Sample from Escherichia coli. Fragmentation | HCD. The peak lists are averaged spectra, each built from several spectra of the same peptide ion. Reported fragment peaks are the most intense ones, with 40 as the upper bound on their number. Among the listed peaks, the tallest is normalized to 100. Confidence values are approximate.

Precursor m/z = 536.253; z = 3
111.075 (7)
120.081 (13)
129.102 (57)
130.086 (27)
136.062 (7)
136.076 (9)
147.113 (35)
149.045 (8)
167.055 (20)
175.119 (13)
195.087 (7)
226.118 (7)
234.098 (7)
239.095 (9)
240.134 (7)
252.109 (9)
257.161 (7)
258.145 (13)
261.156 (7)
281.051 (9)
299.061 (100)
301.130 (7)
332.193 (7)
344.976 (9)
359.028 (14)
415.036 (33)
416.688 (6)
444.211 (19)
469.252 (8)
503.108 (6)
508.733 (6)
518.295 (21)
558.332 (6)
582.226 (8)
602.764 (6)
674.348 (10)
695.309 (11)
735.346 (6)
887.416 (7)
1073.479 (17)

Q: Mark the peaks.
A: y1-H2O 129.102, y1 147.113, y1-NH3 130.086, b7^2 444.211, b9 1073.479, imm F 120.081, y2-NH3 258.145, imm Y 136.076, y2-H2O 257.161, b2 301.130, b7 887.416, b8^2 508.733, y12^2 735.346, b10^2 602.764

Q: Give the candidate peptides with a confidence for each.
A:
* HYRPAFDEGMQQK, probability 99%

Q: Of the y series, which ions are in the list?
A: y1 and y12.